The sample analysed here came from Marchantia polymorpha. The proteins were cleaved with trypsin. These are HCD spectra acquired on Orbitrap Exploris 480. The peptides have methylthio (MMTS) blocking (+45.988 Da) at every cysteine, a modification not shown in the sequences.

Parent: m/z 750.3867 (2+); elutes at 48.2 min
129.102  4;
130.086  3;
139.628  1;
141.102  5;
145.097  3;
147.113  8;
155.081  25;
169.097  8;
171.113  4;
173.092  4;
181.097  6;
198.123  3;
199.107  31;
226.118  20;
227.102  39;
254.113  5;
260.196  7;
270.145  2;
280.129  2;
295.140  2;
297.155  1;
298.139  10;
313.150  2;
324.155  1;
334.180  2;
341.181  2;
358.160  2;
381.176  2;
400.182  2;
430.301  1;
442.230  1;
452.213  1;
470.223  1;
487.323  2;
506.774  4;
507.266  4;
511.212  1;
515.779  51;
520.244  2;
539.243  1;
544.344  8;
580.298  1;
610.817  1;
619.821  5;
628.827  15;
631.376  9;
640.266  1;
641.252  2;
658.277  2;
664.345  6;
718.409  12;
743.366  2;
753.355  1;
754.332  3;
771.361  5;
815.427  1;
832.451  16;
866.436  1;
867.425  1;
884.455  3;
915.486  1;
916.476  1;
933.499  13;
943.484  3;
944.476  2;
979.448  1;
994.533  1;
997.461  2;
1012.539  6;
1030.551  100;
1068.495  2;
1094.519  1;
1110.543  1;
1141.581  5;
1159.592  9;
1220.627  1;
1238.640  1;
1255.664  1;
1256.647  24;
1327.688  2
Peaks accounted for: y(1) +K 147.11, y(2) +L 260.20, y(4) +GI 430.30, y(5) +G 487.32, y(6) +G 544.34, y(7) +S 631.38, y(8) +S 718.41, y(9) +N 832.45, y(10) +T 933.50, y(11) +P 1030.55, y(11)++ 515.78, y(12) +Q(deam) 1159.59, y(12)++ 580.30, y(13) +P 1256.65, y(13)++ 628.83, y(14) +A 1327.69, y(14)++ 664.35, b(2) +AT 173.09, b(4) +AP 341.18, b(5) +Q(deam) 470.22, y(1)-H2O 129.10, y(1)-NH3 130.09, y(9)-NH3 815.43, y(10)-H2O 915.49, y(10)-NH3 916.48, y(11)-H2O 1012.54, y(11)-H2O++ 506.77, y(11)-NH3++ 507.27, y(12)-H2O 1141.58, y(13)-H2O 1238.64, y(13)-H2O++ 619.82, b(2)-H2O 155.08, b(3)-H2O 226.12, b(5)-H2O 452.21, a(2) 145.10, a(5) 442.23, int. AP-CO 141.10, int. AP 169.10, int. GI 171.11, int. PT-H2O 181.10, int. PT 199.11, int. PQ(deam) 227.10, int. TAP 270.15, int. PTN-H2O 295.14, int. APQ(deam) 298.14, int. PTN 313.15, int. PQ(deam)P 324.16, int. PTNS 400.18, int. PQ(deam)PTN 539.24
Possible sequences:
  ATAPQ(deam)PTNSSGGGILK (confidence 99%)
Modified residues: deamidation on Q5; Chemical formula: C63H106N18O24; Error: -2.6 ppm; Share of listed intensity explained: 90%; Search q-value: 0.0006; Taxon: Marchantia polymorpha; Precursor neutral mass: 1498.759 Da; Residues whose order the peaks leave open: A1-T2, G13-I14